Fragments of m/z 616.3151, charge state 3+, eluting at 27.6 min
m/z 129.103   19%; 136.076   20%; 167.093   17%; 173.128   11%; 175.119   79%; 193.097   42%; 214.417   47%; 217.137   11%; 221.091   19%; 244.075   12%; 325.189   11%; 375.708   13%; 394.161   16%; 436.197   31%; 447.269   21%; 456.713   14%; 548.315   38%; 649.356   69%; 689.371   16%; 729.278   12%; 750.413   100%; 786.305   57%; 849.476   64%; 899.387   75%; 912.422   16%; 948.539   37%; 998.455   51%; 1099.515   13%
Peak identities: y1 +R (175.119), y4 +SGK (447.269), y5 +T (548.315), y6 +T (649.356), y6^2 (325.189), y7 +T (750.413), y7^2 (375.708), y8 +V (849.476), y9 +V (948.539), b6 (729.278), b7 +G (786.305), b8 +I (899.387), b9 +V (998.455), b2-18 (244.075)
Call: C(cam)TVC(cam)HAGIVVTTTSGKR
How sure: very high, 99%
Mods: carbamidomethylation on C1 and carbamidomethylation on C4
Molecular formula: C75H131N25O25S2
Theoretical neutral mass: 1845.9189 Da
Explained intensity: 69%
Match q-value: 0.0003
Taxon: Dreissena polymorpha

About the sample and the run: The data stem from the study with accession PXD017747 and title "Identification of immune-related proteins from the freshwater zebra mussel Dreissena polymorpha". The sample comes from Dreissena polymorpha. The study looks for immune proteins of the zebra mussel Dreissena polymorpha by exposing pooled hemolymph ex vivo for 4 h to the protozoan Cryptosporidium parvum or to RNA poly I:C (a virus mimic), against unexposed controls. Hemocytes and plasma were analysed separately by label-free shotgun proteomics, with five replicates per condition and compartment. Proteins were digested with trypsin. The mass spectrometer used for acquisition was Q Exactive HF.